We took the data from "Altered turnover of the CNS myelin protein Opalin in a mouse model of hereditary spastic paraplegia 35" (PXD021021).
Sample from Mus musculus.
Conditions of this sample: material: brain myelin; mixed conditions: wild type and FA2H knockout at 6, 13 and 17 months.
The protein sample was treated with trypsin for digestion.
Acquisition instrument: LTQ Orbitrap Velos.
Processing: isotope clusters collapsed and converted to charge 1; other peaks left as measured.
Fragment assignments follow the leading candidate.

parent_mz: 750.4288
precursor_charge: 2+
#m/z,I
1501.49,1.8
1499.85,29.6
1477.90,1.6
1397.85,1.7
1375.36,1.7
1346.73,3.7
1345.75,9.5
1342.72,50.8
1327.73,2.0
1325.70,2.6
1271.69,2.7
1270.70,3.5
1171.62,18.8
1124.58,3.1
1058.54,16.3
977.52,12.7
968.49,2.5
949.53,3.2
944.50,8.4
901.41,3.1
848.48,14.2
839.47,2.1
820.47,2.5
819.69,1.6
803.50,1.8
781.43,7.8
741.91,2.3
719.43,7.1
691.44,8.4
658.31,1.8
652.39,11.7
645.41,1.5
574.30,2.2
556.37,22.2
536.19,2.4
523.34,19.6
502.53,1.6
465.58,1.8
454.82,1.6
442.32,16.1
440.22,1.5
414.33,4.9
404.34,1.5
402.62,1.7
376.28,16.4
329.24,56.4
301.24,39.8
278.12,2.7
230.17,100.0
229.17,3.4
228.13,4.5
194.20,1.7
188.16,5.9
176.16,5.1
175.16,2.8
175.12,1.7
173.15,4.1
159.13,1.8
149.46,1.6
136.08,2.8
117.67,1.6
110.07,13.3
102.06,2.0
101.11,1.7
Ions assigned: y1+ (376.28); y2+ (523.34); y3+ (652.39); y4+ (781.43); y5+ (944.50); y6+ (1058.54); y7+ (1171.62); b1+ (329.24); b2+ (442.32); b3+ (556.37); b4+ (719.43); b5+ (848.48); b6+ (977.52); b7+ (1124.58); a1+ (301.24); a2+ (414.33); a4+ (691.44); a5+ (820.47); precursor-NH3++ (741.91); precursor+ (1499.85); IN internal (228.13); NY internal (278.12); immonium E (102.06); immonium Y (136.08); tag ion (230.17)
Likeliest peptide: (tmt)-VINYEEFK(tmt)
Confidence: 99%
PTMs: a TMT 6/10/11-plex tag on the N-terminus and a TMT 6/10/11-plex tag on K8 | Formula: C65[13C]8H112N12[15N]2O19 | Theoretical neutral mass: 1498.8437 Da | Explained intensity: 73% | Cleavages seen: 7 of 7 | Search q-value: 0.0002 | Precursor neutral mass: 1498.843 Da | Order not fixed by the main ion series: none